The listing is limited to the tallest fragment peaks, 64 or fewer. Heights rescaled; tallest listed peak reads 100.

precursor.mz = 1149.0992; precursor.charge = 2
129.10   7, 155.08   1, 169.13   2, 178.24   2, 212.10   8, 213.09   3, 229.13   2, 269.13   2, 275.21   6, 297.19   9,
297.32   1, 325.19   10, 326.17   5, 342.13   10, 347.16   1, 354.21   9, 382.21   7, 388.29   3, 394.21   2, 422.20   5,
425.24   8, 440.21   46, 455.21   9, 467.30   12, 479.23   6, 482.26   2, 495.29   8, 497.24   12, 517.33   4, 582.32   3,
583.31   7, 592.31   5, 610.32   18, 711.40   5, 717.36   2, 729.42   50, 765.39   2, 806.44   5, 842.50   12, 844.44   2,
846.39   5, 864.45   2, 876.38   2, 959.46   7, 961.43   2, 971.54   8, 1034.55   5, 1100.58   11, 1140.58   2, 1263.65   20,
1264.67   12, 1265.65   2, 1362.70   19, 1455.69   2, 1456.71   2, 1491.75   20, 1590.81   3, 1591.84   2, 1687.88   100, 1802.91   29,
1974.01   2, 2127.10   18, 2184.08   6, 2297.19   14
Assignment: LGPGGLDPVEVYEELPDELKK - 99%
Mods: none | Error: +0.0 ppm | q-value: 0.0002 | Neutral mass: 2296.184 Da
Peak identities:
  275.21 y2
  388.29 y3
  517.33 y4
  729.42 y6
  842.50 y7
  971.54 y8
  1100.58 y9
  1263.65 y10
  1362.70 y11
  1491.75 y12
  1590.81 y13
  1687.88 y14
  844.44 y14++
  1802.91 y15
  2127.10 y19
  2184.08 y20
  325.19 b4
  382.21 b5
  495.29 b6
  610.32 b7
  806.44 b9
  1034.55 b11
  1455.69 b14
  129.10 y1-H2O
  711.40 y6-H2O
  592.31 b7-H2O
  297.19 a4
  354.21 a5
  467.30 a6
  582.32 a7
  1140.58 precursor-NH3++
  2297.19 precursor
  155.08 int GP
  212.10 int GPG
  213.09 int DP
  269.13 int GPGG
  326.17 int LDP
  342.13 int PDE
  425.24 int LDPV
  440.21 int PGGLD
  455.21 int ELPD
  583.31 int PDELK

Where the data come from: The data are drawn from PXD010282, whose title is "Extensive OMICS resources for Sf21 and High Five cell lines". The study covers Spodoptera frugiperda and Trichoplusia ni. Enzymatic digestion was performed using trypsin. Charge deconvolution was applied to those fragments whose charge was readable.